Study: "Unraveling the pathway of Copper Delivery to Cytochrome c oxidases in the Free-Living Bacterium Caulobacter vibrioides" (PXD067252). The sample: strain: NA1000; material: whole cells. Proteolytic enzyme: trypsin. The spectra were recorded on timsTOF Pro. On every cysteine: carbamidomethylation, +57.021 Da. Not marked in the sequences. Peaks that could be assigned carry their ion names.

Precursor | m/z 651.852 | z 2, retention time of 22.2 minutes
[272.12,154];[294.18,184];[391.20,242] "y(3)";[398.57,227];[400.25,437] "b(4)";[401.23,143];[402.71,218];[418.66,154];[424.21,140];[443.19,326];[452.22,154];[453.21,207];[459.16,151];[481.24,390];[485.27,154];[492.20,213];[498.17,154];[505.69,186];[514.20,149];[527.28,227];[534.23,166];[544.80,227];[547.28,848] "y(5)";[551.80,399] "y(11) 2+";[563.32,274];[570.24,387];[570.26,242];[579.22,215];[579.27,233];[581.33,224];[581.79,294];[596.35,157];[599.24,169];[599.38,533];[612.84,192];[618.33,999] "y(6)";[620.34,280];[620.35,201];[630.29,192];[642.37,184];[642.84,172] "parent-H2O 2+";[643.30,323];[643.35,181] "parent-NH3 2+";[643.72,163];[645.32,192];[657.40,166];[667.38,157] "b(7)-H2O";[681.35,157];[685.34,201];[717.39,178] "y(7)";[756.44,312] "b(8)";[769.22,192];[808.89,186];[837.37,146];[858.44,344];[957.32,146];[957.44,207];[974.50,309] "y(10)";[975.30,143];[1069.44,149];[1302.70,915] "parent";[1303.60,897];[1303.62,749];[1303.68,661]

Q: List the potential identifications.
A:
#1 SLKADAVAGVESR - confident

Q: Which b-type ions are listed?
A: b4 and b8.